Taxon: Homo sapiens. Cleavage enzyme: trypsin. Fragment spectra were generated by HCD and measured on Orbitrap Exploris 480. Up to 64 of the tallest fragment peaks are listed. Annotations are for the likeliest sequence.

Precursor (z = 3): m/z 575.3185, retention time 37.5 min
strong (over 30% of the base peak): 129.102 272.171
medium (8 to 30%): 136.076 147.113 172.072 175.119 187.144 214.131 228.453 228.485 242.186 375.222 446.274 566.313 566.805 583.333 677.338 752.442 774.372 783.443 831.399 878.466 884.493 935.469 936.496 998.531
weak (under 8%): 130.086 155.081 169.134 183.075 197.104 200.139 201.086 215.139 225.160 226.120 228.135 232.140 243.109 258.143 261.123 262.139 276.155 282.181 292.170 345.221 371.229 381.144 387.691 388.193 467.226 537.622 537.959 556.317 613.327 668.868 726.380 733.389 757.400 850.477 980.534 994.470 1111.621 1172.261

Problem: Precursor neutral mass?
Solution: A neutral mass of 1722.934 Da follows from (m/z − 1.00728) × 3.

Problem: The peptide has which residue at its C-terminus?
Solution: R (arginine).

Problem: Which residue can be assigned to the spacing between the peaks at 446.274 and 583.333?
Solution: A difference of 137.059 is observed; it matches histidine (H), residue mass 137.059.

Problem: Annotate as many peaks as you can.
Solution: 175.12: y1 +R; 232.14: y2 +G; 345.22: y3 +L; 446.27: y4 +T; 583.33: y5 +H; 292.17: y5 2+; 783.44: y7 +SL; 884.49: y8 +T; 998.53: y9 +N; 1111.62: y10 +I; 556.32: y10 2+; 537.62: y15 3+; 242.19: b2 +LK; 371.23: b3 +E; 613.33: b6 +AGN; 214.13: y2-H2O; 566.31: y5-NH3; 980.53: y9-H2O; 225.16: b2-NH3; 243.11: internal-AGN; 537.96: y15 3+ isotope

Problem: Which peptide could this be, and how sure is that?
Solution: LKEAGNINTSLHTLGR
How sure: high, 99%
Could also be: none